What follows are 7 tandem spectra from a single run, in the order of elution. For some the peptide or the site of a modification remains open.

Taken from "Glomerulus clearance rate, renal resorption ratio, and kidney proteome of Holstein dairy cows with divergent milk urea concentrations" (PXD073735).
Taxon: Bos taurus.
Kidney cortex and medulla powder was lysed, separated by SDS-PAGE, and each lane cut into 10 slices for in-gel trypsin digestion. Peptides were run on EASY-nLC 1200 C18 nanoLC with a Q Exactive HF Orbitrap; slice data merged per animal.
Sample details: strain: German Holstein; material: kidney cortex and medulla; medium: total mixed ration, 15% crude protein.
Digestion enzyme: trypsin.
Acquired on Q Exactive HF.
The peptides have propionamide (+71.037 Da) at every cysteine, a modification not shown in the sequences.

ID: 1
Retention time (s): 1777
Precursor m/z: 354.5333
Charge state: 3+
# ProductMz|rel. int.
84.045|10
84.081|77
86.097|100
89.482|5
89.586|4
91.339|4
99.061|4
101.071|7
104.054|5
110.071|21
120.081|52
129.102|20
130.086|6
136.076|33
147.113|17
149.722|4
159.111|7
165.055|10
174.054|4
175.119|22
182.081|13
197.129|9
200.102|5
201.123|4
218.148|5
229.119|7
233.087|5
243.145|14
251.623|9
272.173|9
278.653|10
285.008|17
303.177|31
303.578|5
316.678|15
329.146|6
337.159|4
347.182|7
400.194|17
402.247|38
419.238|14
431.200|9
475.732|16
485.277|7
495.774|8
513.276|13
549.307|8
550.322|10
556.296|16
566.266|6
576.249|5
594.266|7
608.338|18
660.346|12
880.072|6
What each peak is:
* 175.119 = y1
* 303.177 = y2
* 402.247 = y3
* 549.307 = y4
* 495.774 = y8 2+
* 400.194 = b4
* 513.276 = b5
* 660.346 = b6
* 101.071 = a2
* 84.045 = Imm-Q-NH3
* 86.097 = Imm-L/I
* 120.081 = Imm-F
Candidate peptides:
  AGRDIFVQR - 99%
Modified residues: none | Molecular formula: C46H76N16O13 | Theoretical neutral mass: 1060.5778 Da | Matched intensity: 40% | Cleavages seen: 6 of 8 | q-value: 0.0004

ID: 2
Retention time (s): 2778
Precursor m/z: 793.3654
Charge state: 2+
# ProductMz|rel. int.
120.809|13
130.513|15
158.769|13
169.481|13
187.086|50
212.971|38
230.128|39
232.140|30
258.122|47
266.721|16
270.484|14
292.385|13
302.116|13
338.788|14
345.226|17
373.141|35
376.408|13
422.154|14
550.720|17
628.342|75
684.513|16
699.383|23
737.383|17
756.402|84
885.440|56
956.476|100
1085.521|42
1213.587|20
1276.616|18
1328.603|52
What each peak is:
* 232.140 = y2
* 345.226 = y3
* 628.342 = y6
* 699.383 = y7
* 756.402 = y8
* 885.440 = y9
* 956.476 = y10
* 1085.521 = y11
* 1213.587 = y12
* 1328.603 = y13
* 258.122 = b2
* 230.128 = a2
* 302.116 = int WD
Candidate peptides:
  AWDQEAEGAGPELGR - 99%
Modified residues: none | Molecular formula: C67H100N20O25 | Theoretical neutral mass: 1584.7168 Da | Matched intensity: 65% | Cleavages seen: 10 of 14 | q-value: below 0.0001

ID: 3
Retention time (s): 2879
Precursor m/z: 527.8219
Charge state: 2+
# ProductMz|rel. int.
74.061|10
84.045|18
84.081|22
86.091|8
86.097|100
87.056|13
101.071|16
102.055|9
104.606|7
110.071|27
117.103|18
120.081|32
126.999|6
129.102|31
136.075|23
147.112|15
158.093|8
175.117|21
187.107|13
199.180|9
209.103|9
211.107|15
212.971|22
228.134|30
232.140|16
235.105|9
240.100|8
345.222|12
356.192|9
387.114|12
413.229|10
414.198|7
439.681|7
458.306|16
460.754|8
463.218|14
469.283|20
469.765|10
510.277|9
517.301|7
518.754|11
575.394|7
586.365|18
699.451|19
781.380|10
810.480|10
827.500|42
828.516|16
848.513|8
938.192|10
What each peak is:
* 175.117 = y1
* 232.140 = y2
* 345.222 = y3
* 458.306 = y4
* 586.365 = y5
* 699.451 = y6
* 827.500 = y7
* 228.134 = b2
* 356.192 = b3
* 469.283 = b4
* 158.093 = y1-NH3
* 810.480 = y7-NH3
* 211.107 = b2-NH3
* 84.045 = Imm-Q-NH3
* 86.097 = Imm-L/I
* 101.071 = Imm-Q
Candidate peptides:
  VQQIQLLGR - 99%
Modified residues: none | Molecular formula: C46H83N15O13 | Theoretical neutral mass: 1053.6295 Da | Matched intensity: 46% | Cleavages seen: 7 of 8 | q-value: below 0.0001

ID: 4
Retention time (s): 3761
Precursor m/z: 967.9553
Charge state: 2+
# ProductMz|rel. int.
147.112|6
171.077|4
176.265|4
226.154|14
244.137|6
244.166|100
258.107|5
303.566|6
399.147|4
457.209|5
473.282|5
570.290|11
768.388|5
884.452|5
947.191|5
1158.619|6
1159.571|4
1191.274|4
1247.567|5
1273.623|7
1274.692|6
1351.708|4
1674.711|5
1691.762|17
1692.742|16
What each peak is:
* 147.112 = y1
* 244.166 = y2
* 1158.619 = y9
* 1273.623 = y10
* 1691.762 = b14
* 226.154 = y2-H2O
* 171.077 = b2-H2O
* 1674.711 = b14-NH3
* 258.107 = int QE
Candidate peptides:
  STQESEDFKTYFLDPK - 90%
Modified residues: none | Molecular formula: C87H127N19O31 | Theoretical neutral mass: 1933.8945 Da | Matched intensity: 63% | Cleavages seen: 4 of 15 | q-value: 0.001

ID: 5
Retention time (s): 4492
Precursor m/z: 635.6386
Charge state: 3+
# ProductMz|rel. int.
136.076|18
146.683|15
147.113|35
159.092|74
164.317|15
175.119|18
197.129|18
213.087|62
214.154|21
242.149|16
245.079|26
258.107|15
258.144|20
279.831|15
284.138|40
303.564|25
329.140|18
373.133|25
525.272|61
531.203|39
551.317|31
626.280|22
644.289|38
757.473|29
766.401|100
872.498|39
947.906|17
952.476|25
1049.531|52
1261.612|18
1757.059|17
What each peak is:
* 147.113 = y1
* 551.317 = y4
* 766.401 = y6
* 952.476 = y7
* 1049.531 = y8
* 525.272 = y8 2+
* 1261.612 = y10
* 531.203 = b5
* 644.289 = b6
* 258.144 = y2-NH3
* 626.280 = b6-H2O
* 213.087 = int PD
* 214.154 = int QI-CO
* 242.149 = int QI
* 258.107 = int EQ
* 284.138 = int PW
* 373.133 = int DEQ
* 136.076 = Imm-Y
* 159.092 = Imm-W
Candidate peptides:
  ASDEQIPDPWSQYLQK - 90%
Modified residues: none | Molecular formula: C85H125N21O29 | Theoretical neutral mass: 1903.8952 Da | Matched intensity: 74% | Cleavages seen: 7 of 15 | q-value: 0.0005

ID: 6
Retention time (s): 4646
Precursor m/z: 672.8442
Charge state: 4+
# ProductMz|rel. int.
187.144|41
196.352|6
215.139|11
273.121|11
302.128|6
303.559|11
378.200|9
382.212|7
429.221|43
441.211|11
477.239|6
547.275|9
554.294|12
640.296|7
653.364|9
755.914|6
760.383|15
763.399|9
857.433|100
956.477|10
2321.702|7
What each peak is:
* 547.275 = y5
* 760.383 = y8
* 857.433 = y9
* 429.221 = y9 2+
* 215.139 = b2
* 378.200 = b3
* 763.399 = b7
* 187.144 = a2
* 273.121 = int SGQ
* 441.211 = int PASGQ
* 554.294 = int PASGQL
Candidate peptides:
  TIYISGQLGMDPASGQLVPGGVAEEAK - 60%
  other - 40%

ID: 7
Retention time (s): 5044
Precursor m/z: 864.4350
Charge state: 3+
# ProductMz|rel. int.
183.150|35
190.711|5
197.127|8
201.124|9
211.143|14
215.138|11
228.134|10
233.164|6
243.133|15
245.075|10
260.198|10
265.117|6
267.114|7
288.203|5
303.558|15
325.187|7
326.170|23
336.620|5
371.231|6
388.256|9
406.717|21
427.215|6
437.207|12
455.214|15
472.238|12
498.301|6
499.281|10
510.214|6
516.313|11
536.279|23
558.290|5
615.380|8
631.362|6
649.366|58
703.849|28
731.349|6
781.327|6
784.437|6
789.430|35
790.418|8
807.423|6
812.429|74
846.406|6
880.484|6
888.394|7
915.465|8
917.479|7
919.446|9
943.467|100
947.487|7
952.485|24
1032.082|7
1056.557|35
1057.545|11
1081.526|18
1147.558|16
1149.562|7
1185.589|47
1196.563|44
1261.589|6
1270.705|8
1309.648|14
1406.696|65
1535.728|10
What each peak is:
* 260.198 = y2
* 388.256 = y3
* 516.313 = y4
* 615.380 = y5
* 789.430 = y6
* 952.485 = y7
* 1081.526 = y8
* 1196.563 = y9
* 1309.648 = y10
* 1406.696 = y11
* 703.849 = y11 2+
* 1535.728 = y12
* 437.207 = b4
* 536.279 = b5
* 649.366 = b6
* 325.187 = b6 2+
* 812.429 = b7
* 406.717 = b7 2+
* 943.467 = b8
* 472.238 = b8 2+
* 1056.557 = b9
* 1185.589 = b10
* 371.231 = y3-NH3
* 498.301 = y4-H2O
* 499.281 = y4-NH3
* 631.362 = b6-H2O
* 784.437 = a7
* 183.150 = int PI-CO
* 211.143 = int PI
* 215.138 = int LE-CO
* 228.134 = int VQ
* 243.133 = int LE
* 245.075 = int DE
* 326.170 = int PID
* 455.214 = int EPID
Candidate peptides:
  HGLEVIYMIEPIDEYCVQQLK - 99%
Modified residues: only the fixed ones | Molecular formula: C117H183N27O35S2 | Theoretical neutral mass: 2590.2811 Da | Matched intensity: 80% | Cleavages seen: 16 of 20 | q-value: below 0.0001